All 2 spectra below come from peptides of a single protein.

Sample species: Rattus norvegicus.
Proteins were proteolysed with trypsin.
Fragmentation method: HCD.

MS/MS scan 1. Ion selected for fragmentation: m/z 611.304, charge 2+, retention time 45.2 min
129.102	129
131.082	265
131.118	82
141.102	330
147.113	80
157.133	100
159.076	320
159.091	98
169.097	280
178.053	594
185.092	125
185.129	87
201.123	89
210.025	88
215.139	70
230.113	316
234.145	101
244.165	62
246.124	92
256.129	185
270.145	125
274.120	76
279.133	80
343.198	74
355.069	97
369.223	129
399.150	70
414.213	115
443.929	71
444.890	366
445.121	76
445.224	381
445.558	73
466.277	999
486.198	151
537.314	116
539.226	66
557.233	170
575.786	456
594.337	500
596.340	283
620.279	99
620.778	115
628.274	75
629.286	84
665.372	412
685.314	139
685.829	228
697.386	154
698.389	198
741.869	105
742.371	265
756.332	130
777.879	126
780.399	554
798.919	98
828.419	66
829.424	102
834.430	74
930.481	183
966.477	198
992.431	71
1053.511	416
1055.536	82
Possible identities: {"APSWDAGAPPPR": "near certain"}
What each peak is:
129.102	129	?
131.082	265	?
131.118	82	?
141.102	330	a2
147.113	80	?
157.133	100	?
159.076	320	?
159.091	98	imm. W
169.097	280	b2
178.053	594	?
185.092	125	internal-PS
185.129	87	?
201.123	89	?
210.025	88	?
215.139	70	?
230.113	316	?
234.145	101	?
244.165	62	?
246.124	92	internal-SW-CO
256.129	185	b3
270.145	125	?
274.120	76	internal-SW
279.133	80	?
343.198	74	?
355.069	97	?
369.223	129	y3
399.150	70	?
414.213	115	?
443.929	71	?
444.890	366	?
445.121	76	?
445.224	381	?
445.558	73	?
466.277	999	y4
486.198	151	internal-PSWD
537.314	116	y5
539.226	66	b5-H2O
557.233	170	b5
575.786	456	y11^2+
594.337	500	y6
596.340	283	?
620.279	99	?
620.778	115	?
628.274	75	b6
629.286	84	?
665.372	412	y7
685.314	139	?
685.829	228	?
697.386	154	?
698.389	198	?
741.869	105	?
742.371	265	?
756.332	130	b8
777.879	126	?
780.399	554	y8
798.919	98	?
828.419	66	?
829.424	102	?
834.430	74	?
930.481	183	?
966.477	198	y9
992.431	71	?
1053.511	416	y10
1055.536	82	?

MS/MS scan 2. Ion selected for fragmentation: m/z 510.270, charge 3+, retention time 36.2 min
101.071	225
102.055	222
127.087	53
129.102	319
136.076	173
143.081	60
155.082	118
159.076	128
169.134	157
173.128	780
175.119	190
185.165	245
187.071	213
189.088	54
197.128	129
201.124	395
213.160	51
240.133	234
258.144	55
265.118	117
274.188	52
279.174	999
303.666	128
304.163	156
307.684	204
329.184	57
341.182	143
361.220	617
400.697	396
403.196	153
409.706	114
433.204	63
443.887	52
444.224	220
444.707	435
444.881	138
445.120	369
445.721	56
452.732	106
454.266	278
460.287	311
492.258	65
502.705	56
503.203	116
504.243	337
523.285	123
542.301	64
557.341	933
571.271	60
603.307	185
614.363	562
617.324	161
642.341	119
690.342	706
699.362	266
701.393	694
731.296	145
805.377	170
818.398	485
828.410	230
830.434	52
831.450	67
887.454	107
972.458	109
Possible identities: {"KEPVSTGESGPVSVR": "near certain"}
What each peak is:
101.071	225	?
102.055	222	imm. E
127.087	53	internal-GP-CO
129.102	319	?
136.076	173	?
143.081	60	?
155.082	118	internal-GP
159.076	128	internal-TG
169.134	157	internal-PV-CO
173.128	780	?
175.119	190	y1
185.165	245	?
187.071	213	internal-GE
189.088	54	internal-ST
197.128	129	internal-PV
201.124	395	?
213.160	51	?
240.133	234	b2-H2O
258.144	55	b2
265.118	117	?
274.188	52	y2
279.174	999	y5^2+
303.666	128	?
304.163	156	?
307.684	204	y6^2+
329.184	57	?
341.182	143	b7-H2O^2+
361.220	617	y3
400.697	396	?
403.196	153	?
409.706	114	?
433.204	63	?
443.887	52	?
444.224	220	?
444.707	435	?
444.881	138	?
445.120	369	?
445.721	56	?
452.732	106	?
454.266	278	b4
460.287	311	y4
492.258	65	?
502.705	56	?
503.203	116	?
504.243	337	?
523.285	123	b5-H2O
542.301	64	?
557.341	933	y5
571.271	60	internal-PVSTGE
603.307	185	?
614.363	562	y6
617.324	161	?
642.341	119	b6
690.342	706	?
699.362	266	b7
701.393	694	y7
731.296	145	?
805.377	170	?
818.398	485	?
828.410	230	b8
830.434	52	y8
831.450	67	?
887.454	107	y9
972.458	109	b10
Likely also present: SLQSVAEER/2 at m/z 509.76, with b2 201.124, y2 304.163, b3 329.184, y3 433.204, y4 504.243, y5 603.307, y6 690.342, y7 818.398

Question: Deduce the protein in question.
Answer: G protein-regulated inducer of neurite outgrowth 1 (Gprin1, A0A8I6AJM0).

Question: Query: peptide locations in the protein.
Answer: KEPVSTGESGPVSVR (297-311), APSWDAGAPPPR (696-707).

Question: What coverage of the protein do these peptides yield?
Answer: In residues: 27 of 914, or 3%.